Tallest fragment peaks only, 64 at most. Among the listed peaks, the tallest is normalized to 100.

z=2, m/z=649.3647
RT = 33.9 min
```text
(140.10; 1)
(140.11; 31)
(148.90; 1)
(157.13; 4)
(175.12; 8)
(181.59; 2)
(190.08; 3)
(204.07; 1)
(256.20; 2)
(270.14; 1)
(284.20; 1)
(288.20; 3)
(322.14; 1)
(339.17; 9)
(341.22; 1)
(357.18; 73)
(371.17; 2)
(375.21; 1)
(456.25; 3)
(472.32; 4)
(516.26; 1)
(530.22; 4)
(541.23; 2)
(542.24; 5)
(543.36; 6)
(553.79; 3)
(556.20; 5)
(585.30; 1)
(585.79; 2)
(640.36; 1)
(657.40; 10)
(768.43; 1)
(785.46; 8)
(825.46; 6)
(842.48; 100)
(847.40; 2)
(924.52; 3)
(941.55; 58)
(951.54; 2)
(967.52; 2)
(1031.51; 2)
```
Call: DGK[Propionyl]VGQNAK[Propionyl]IR
Estimated confidence: fairly confident, 90%
Monoisotopic mass: 1296.7150 Da; Bonds covered: 8 of 10; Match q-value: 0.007; From protein: TRAM domain-containing protein (NVIE_003690, A0A060HGU0); Position in protein: 51-61; Precursor neutral mass: 1296.715 Da; Order taken from the database: D1-K3
Labelled peaks:
```text
(140.10; 1) = unassigned
(140.11; 31) = unassigned
(148.90; 1) = unassigned
(157.13; 4) = unassigned
(175.12; 8) = y1
(181.59; 2) = unassigned
(190.08; 3) = unassigned
(204.07; 1) = unassigned
(256.20; 2) = internal K[Propionyl]V-28
(270.14; 1) = unassigned
(284.20; 1) = internal K[Propionyl]V
(288.20; 3) = y2
(322.14; 1) = unassigned
(339.17; 9) = b3-18
(341.22; 1) = internal GK[Propionyl]V
(357.18; 73) = b3
(371.17; 2) = internal GQNA
(375.21; 1) = unassigned
(456.25; 3) = b4
(472.32; 4) = y3
(516.26; 1) = unassigned
(530.22; 4) = unassigned
(541.23; 2) = unassigned
(542.24; 5) = unassigned
(543.36; 6) = y4
(553.79; 3) = b10-17(2+)
(556.20; 5) = unassigned
(585.30; 1) = unassigned
(585.79; 2) = unassigned
(640.36; 1) = p-18(2+)
(657.40; 10) = y5
(768.43; 1) = y6-17
(785.46; 8) = y6
(825.46; 6) = y7-17
(842.48; 100) = y7
(847.40; 2) = unassigned
(924.52; 3) = y8-17
(941.55; 58) = y8
(951.54; 2) = unassigned
(967.52; 2) = unassigned
(1031.51; 2) = unassigned
```

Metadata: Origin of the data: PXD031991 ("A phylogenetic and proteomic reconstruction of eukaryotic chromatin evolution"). Comparative proteomics of histones and chromatin proteins across eukaryotes and archaea, to map histone post-translational modifications and reconstruct chromatin evolution. Histones were acid-extracted from diverse species and analysed by LC-MS/MS; this deposit holds a single run from Acanthamoeba castellanii. The sample: organism: Acanthamoeba castellanii; extract: acid-extracted histones. The digesting enzyme was trypsin. The instrument was Orbitrap Fusion Lumos, and the fragmentation method was HCD.